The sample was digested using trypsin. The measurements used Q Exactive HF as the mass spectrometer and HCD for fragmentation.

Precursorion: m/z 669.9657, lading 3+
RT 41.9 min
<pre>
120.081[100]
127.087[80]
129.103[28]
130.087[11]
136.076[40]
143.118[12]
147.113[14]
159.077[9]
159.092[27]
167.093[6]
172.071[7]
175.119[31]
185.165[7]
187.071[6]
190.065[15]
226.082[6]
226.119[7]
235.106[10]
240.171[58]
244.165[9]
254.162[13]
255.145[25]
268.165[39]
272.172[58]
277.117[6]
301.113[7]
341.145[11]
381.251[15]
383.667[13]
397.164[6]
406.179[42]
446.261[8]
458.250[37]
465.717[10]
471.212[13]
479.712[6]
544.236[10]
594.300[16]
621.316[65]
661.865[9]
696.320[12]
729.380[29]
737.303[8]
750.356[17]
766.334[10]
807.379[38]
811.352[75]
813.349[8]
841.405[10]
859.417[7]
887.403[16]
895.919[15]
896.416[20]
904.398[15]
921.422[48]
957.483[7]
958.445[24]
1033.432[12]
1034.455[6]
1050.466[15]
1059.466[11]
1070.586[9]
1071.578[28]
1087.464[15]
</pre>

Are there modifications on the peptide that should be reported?
Modified: yes (carbamidomethylation on the N-terminus and carbamidomethylation on C1).

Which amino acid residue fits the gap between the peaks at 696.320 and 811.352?
They sit 115.032 apart, and that matches aspartate (D) (residue mass 115.027).

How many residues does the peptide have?
It has 15 residues.

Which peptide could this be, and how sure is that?
#1 [Carbamidomethyl]-C[Carbamidomethyl]PRPQDFENGEYWPR (strong, 90%)

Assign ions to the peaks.
y(1) (175.119); y(2) (272.172); y(3) (458.250); y(4) (621.316); y(5) (750.356); y(6) (807.379); y(7) (921.422); y(8) (1050.466); y(14)++ (895.919); b(3) (471.212); b(5) (696.320); b(6) (811.352); b(6)++ (406.179); b(7)++ (479.712); b(8) (1087.464); b(8)++ (544.236); y(2)-H2O (254.162); y(2)-NH3 (255.145); y(7)-NH3 (904.398); y(8)-NH3 (1033.432); y(14)-NH3++ (887.403); a(1) (190.065); a(8) (1059.466); internal-GE-CO (159.077); internal-NG (172.071); internal-GE (187.071); internal-PQ (226.119); internal-FE (277.117); internal-ENG (301.113); internal-PQD (341.145); internal-PRPQD (594.300); imm(F) (120.081); imm(Y) (136.076); imm(W) (159.092); y(14)++ M+1 (896.416)

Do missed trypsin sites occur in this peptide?
The peptide contains none.

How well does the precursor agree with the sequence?
Against the calculated m/z of 669.9637, the error is +2.9 ppm.

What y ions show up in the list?
y1, y2, y3, y4, y5, y6, y7, y8 and y14.